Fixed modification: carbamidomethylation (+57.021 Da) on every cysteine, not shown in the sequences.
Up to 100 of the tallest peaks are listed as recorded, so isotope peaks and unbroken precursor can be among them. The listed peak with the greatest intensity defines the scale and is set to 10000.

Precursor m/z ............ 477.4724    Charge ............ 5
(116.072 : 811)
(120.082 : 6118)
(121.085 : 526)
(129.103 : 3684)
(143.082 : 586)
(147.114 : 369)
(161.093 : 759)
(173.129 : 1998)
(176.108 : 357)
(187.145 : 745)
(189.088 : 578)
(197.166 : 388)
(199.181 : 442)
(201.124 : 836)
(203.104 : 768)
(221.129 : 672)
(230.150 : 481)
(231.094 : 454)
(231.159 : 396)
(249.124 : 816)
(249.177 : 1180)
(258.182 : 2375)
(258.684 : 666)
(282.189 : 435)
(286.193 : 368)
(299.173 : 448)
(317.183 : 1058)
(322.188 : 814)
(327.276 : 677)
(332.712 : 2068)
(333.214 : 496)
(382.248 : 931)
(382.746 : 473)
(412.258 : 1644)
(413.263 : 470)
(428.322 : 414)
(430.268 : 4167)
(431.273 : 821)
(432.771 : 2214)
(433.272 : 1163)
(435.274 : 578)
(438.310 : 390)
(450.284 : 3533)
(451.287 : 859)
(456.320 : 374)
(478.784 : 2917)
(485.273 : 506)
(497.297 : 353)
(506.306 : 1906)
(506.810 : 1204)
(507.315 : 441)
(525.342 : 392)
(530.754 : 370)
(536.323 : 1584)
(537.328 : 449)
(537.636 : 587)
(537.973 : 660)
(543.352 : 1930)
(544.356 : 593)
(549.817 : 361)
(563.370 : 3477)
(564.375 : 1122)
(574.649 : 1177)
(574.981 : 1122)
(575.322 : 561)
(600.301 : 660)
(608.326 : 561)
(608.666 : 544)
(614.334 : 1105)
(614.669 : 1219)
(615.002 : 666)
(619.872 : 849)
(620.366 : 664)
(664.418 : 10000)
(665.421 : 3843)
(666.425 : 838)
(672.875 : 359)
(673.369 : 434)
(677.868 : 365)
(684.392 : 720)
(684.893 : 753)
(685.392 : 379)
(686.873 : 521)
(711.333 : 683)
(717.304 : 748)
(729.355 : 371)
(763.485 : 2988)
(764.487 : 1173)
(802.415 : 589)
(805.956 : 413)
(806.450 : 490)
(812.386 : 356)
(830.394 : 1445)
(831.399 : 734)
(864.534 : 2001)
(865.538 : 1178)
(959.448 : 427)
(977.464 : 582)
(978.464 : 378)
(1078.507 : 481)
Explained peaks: y1 (147.114), y3 (450.284), y4 (563.370), y4^2 (282.189), y5 (664.418), y5^2 (332.712), y6 (763.485), y6^2 (382.248), y7 (864.534), y7^2 (432.771), y8^2 (506.306), y11^2 (619.872), y12^2 (684.392), y14^2 (805.956), y14^3 (537.636), y16^3 (614.334), b2 (189.088), b3 (317.183), b4 (430.268), b5 (543.352), b13^2 (686.873), y1-H2O (129.103), y8-H2O^2 (497.297), b3-H2O (299.173), b4-H2O (412.258), b5-H2O (525.342), b13-H2O^2 (677.868), b15-NH3^2 (802.415), a2 (161.093), internal-TV-CO (173.129), internal-TV (201.124), internal-FT-CO (221.129), internal-TK (230.150), internal-FT (249.124), internal-TKLI (456.320), immonium F (120.082), immonium F 13C (121.085), y5^2 13C (333.214), y6^2 13C (382.746), b4-H2O 13C (413.263), b4 13C (431.273), y7^2 13C (433.272), y3 13C (451.287), y8^2 13C (506.810), y8^2 13C2 (507.315), y14^3 13C (537.973), b5 13C (544.356), y4 13C (564.375), y16^3 13C (614.669), y16^3 13C2 (615.002), y5 13C (665.421), y5 13C2 (666.425), y12^2 13C (684.893), y12^2 13C2 (685.392), y6 13C (764.487), y7 13C (865.538)
Call: STKLITEDKEGGLFTVTLFRK
Match confidence: 0.99
PTMs: none
Formula: C108H179N27O33
Monoisotopic mass: 2382.3159 Da
Mass error: +4.1 ppm
Share of listed intensity explained: 72%
Backbone bonds with an ion: 14 of 20
Organism: Homo sapiens
Precursor neutral mass: 2382.326 Da
Order taken from the database: S1-T2, T6-E7, D8-K9, G11-L13, F19-R20

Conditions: Sample species: Homo sapiens. Proteolysis: trypsin. Peptides were fragmented with HCD.